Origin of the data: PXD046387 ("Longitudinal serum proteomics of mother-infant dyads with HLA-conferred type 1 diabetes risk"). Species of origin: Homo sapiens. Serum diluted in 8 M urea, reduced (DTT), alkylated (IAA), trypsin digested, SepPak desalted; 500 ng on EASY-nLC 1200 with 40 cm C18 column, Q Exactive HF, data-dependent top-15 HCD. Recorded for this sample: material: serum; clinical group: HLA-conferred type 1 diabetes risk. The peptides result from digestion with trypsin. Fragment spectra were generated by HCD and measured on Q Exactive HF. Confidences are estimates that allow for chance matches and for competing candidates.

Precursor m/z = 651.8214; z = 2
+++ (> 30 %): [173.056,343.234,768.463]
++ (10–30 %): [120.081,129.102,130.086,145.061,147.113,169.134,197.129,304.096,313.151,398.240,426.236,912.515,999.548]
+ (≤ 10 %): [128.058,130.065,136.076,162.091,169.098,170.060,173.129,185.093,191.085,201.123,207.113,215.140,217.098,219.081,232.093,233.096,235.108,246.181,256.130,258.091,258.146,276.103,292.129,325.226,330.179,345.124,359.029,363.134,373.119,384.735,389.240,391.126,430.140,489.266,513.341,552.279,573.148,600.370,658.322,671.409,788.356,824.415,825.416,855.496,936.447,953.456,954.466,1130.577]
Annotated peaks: 147.113 y1; 246.181 y2; 343.234 y3; 513.341 y5; 600.370 y6; 671.409 y7; 768.463 y8; 384.735 y8++; 855.496 y9; 912.515 y10; 999.548 y11; 1130.577 y12; 173.056 b1; 304.096 b2; 391.126 b3; 129.102 y1-H2O; 130.086 y1-NH3; 325.226 y3-H2O; 373.119 b3-H2O; 430.140 b4-H2O; 145.061 a1; 276.103 a2; 363.134 a3; 169.098 internal-PA; 169.134 internal-PV-CO; 185.093 internal-SP; 191.085 internal-MS-CO; 197.129 internal-PV; 219.081 internal-MS; 232.093 internal-SGS; 256.130 internal-SPA; 258.146 internal-SGI; 313.151 internal-GSPA; 426.236 internal-PASGI
Call: (+43.01)-EMSGSPASGIPVK
P(correct): 90%
Alternative assignments: -
Error: -0.2 ppm
Intensity explained: 74%